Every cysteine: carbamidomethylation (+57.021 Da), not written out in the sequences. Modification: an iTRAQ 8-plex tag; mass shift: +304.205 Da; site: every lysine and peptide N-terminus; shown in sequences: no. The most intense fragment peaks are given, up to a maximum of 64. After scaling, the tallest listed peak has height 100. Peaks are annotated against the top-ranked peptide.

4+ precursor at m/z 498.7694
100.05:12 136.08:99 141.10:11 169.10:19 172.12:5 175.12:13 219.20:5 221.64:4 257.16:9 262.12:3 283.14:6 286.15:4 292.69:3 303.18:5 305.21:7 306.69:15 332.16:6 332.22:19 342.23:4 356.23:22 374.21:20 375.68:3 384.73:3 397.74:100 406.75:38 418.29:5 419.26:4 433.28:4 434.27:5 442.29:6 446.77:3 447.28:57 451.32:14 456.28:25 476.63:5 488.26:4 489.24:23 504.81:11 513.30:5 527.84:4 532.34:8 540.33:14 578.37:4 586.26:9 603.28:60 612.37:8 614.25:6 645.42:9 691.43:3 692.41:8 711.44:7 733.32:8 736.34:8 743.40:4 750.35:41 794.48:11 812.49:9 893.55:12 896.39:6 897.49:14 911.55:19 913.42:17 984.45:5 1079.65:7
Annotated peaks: 136.08: imm(Y); 141.10: internal PA-CO; 169.10: internal PA; 175.12: y1; 221.64: b1 2+; 257.16: b2 2+; 262.12: internal FN; 286.15: y2-NH3; 303.18: y2; 305.21: whole tag; 306.69: b3 2+; 332.16: internal PAY; 356.23: b4 2+; 374.21: y3; 375.68: y6 2+; 397.74: b5-H2O 2+; 406.75: b5 2+; 447.28: b6-H2O 2+; 456.28: b6 2+; 489.24: y4; 504.81: b7 2+; 513.30: b2; 540.33: b8 2+; 586.26: y5-NH3; 603.28: y5; 612.37: b3; 711.44: b4; 733.32: y6-NH3; 743.40: b11-H2O 2+; 750.35: y6; 794.48: b5-H2O; 812.49: b5; 893.55: b6-H2O; 896.39: y7-NH3; 911.55: b6; 913.42: y7; 984.45: y8; 1079.65: b8
Interpretation: HAVVTVPAYFNDAQR, 0.99
Mods: only the fixed ones | Calculated monoisotopic mass: 1991.0532 Da | Mass error: -2.3 ppm | Explained intensity: 81% | Order taken from the database: none

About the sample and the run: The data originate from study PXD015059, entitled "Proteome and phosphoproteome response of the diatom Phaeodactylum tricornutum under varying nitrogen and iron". This sample is of Phaeodactylum tricornutum origin. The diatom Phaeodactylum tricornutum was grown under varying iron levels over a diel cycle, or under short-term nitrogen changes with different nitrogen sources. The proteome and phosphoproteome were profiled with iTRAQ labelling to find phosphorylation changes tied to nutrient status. Recorded for this sample: material: cells. The digest was prepared with trypsin. The mass spectrometer used for acquisition was LTQ Orbitrap Velos.